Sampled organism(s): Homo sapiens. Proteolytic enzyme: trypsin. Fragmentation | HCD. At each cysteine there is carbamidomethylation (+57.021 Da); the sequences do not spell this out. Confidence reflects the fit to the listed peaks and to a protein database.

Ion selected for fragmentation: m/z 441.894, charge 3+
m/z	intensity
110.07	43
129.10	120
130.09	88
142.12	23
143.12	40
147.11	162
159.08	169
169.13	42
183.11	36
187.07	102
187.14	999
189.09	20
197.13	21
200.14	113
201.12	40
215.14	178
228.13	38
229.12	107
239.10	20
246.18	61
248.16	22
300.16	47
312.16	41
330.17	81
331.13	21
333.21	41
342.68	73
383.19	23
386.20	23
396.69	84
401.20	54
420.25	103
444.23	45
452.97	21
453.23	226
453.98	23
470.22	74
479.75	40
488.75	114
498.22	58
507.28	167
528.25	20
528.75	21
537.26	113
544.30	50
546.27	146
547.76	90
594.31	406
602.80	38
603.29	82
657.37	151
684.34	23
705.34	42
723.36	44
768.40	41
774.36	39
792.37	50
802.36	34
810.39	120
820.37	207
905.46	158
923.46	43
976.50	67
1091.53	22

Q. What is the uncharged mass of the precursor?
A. 1322.660 Da, found by subtracting 1.00728 from the m/z and multiplying the difference by 3.

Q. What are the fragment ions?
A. y1 +K 147.11; y2 +V 246.18; y3 +S 333.21; y4 +S 420.25; y5 +S 507.28; y6 +S 594.31; y7 +E 723.36; y8 +S 810.39; y9 +L 923.46; b2 +TL 215.14; b3 +D 330.17; b4 +A 401.20; y1-H2O 129.10; y1-NH3 130.09; y7-H2O 705.34; y8-H2O 792.37; y8-H2O(2+) 396.69; y9-H2O 905.46; y9-H2O(2+) 453.23; y10-H2O 976.50; y10-H2O(2+) 488.75; y11-H2O 1091.53; y11-H2O(2+) 546.27; y12-NH3(2+) 603.29; b2-H2O 197.13; b3-H2O 312.16; b4-H2O 383.19; a2 187.14; int DA-CO 159.08; int LS-H2O 183.11; int DA 187.07; int LS 201.12; int LD 229.12; int LDA 300.16

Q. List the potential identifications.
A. TLDALSESSSSVK - confident

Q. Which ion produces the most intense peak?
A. For m/z 187.14, the assignment is a2: the first 2 residues (TL), charge 1+, minus CO.